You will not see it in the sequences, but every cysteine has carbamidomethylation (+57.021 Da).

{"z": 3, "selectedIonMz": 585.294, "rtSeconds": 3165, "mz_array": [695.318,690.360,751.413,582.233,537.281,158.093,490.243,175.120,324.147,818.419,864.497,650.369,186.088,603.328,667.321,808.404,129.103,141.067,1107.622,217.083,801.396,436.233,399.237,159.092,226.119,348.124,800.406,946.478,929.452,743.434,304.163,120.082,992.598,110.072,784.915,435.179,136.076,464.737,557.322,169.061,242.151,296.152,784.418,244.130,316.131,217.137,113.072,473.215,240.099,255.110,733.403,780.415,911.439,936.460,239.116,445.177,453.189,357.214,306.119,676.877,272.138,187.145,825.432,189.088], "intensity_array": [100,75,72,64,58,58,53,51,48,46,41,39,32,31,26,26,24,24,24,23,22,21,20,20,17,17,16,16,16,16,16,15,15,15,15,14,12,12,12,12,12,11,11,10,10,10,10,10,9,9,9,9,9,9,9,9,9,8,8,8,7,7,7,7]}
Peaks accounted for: [(175.120, "y1 +R"), (436.233, "y3 +FN"), (537.281, "y4 +T"), (650.369, "y5 +L"), (751.413, "y6 +T"), (864.497, "y7 +L"), (992.598, "y8 +K"), (1107.622, "y9 +D"), (784.418, "y13^2"), (186.088, "b2 +NA"), (272.138, "y2-17"), (733.403, "y6-18"), (169.061, "b2-17"), (255.110, "b3-18"), (158.093, "a2"), (348.124, "SEM internal"), (357.214, "IDK internal"), (120.082, "Imm-F"), (784.915, "y13^2 isotope")]
Putative peptide: NASEMIDKLTLTFNR via the M+1 peak
Est. probability: 90%
Alternatives: none close
Intensity explained: 35%
Backbone bonds with an ion: 9 of 14
Stretches of unproven order: N1-A2, S3-I6, F13-N14
Probably mixed in: HWEEILQQSLWER (3+, m/z 585.29): y2 304.163, b2 324.147, b3 453.189, y3 490.243, b4 582.233, y4 603.328, y5 690.360, b5 695.318, b6 808.404, y6 818.419, b7 936.460, y7 946.478

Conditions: Sample species: Homo sapiens. Digest: trypsin. Fragmentation type: HCD.